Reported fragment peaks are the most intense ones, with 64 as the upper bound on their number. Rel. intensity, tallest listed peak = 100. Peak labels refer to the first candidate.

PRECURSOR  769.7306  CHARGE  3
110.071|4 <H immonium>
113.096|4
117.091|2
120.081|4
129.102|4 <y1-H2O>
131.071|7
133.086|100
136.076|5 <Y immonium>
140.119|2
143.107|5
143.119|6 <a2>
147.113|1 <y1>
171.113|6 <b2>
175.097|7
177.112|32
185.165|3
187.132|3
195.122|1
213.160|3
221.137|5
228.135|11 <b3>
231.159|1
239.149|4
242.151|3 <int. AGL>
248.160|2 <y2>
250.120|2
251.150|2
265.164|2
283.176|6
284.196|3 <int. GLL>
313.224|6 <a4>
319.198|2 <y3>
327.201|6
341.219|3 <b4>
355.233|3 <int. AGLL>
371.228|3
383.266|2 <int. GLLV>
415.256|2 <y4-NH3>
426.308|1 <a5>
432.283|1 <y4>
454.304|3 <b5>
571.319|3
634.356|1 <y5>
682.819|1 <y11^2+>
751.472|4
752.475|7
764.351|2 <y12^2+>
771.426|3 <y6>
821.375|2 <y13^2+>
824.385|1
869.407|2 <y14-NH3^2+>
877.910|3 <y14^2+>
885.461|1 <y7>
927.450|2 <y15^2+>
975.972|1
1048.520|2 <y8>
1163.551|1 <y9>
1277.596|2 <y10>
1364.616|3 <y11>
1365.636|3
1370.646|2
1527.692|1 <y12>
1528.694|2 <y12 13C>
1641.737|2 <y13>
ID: VAGLLVLNYSNDYNHW[+15.9949]LATK
P(correct): 90%
Lower-ranked matches: -
Formula: C106H159N27O31
Monoisotopic mass: 2306.1695 Da
Backbone bonds with an ion: 18 of 19
Observed mass: 2306.170 Da

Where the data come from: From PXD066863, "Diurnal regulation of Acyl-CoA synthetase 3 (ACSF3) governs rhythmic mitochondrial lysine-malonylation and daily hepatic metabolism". Biological source: Mus musculus. The enzyme used for digestion was trypsin. MS/MS on Orbitrap Exploris 480, fragmentation by HCD.